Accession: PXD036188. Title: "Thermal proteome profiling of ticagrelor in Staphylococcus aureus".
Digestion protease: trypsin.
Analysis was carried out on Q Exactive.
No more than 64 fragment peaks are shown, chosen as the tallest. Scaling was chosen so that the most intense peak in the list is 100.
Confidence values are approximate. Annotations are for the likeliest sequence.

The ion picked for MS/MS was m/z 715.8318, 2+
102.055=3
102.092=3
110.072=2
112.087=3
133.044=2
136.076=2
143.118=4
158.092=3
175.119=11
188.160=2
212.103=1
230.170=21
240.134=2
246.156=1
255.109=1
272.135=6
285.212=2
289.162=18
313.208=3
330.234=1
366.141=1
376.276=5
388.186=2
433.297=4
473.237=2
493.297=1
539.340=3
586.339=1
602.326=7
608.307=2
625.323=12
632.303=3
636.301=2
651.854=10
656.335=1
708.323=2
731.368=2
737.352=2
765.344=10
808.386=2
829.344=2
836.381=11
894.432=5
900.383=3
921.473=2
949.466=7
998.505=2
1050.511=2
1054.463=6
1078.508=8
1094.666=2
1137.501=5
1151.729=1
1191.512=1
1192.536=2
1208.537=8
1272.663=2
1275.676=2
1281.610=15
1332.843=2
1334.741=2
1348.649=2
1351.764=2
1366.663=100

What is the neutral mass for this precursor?
In daltons, 1429.649, from (m/z − 1.00728) × 2.

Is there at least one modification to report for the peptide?
Yes, this peptide has a TMT 6/10/11-plex tag on the N-terminus, oxidation on M1 and carbamidomethylation on C2.

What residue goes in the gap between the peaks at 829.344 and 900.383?
The interval measures 71.039 and matches alanine (A), residue mass 71.037.

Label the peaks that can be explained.
intact tag 230.170, y2 289.162, b5-CH4SO 836.381, y1 175.119, b4-CH4SO 765.344, b7-CH4SO 1078.508, y5 602.326, b6-CH4SO 949.466, y8 1054.463, y2-NH3 272.135, y7 894.432, b5 900.383, R-NH3 immonium 112.087, E immonium 102.055, y1-NH3 158.092, b2-CH4SO 473.237, b3-CH4SO 636.301, Y immonium 136.076, C(cam) immonium 133.044, b4 829.344, y6 731.368

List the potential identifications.
[TMT6plex]-M[Oxidation]C[Carbamidomethyl]YEALENR, high

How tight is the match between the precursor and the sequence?
The theoretical value, m/z 715.8339, yields a relative error of -3.0 ppm.

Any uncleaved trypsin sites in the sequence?
The peptide contains none.

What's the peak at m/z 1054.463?
m/z 1054.463 is identified as y8, representing the last 8 residues (CYEALENR), charge 1+.

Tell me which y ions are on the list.
y1, y2, y5, y6, y7 and y8.